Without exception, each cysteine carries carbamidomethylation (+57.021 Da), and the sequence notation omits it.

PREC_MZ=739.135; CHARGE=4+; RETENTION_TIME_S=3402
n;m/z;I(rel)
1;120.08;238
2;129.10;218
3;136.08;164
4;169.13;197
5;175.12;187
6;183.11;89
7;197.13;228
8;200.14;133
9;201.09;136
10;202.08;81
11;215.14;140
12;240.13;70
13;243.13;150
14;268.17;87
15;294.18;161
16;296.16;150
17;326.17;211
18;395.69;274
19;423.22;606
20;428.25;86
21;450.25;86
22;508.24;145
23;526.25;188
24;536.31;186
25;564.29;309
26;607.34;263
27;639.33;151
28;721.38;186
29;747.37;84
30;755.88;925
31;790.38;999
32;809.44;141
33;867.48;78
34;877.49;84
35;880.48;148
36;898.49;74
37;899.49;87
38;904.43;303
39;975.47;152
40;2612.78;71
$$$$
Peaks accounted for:
175.12	y1
450.25	y3
564.29	y4
790.38	y6
395.69	y6^2+
904.43	y7
755.88	y13^2+
201.09	b2
898.49	b9
747.37	y13-17^2+
296.16	b3-18
526.25	b5-18
639.33	b6-18
809.44	b8-18
880.48	b9-18
169.13	VP-28 internal
197.13	VP internal
202.08	SN internal
215.14	TI internal
243.13	IE internal
294.18	VPP internal
326.17	PVE internal
423.22	PPVE internal
536.31	PPVEL internal
607.34	PPVELA internal
120.08	F immonium
899.49	b9 13C
Peptide candidates: {"EAIETIVAAMSNLVPPVELANPENQFR at M+1": 0.90}
Formula: C130H210N34O42S
Calculated mass: 2951.5063 Da
Share of listed intensity explained: 81%
Protein match: Guanine nucleotide-binding protein G(s) subunit alpha isoforms short (GNAS, P63092)
Location: 101-127
Residues whose order the peaks leave open: E1-A2, I3-A9, M10-V14, P15-A20, P22-E23, Q25-F26

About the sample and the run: The sample derives from Homo sapiens. Cleaved with trypsin. Fragmentation = HCD.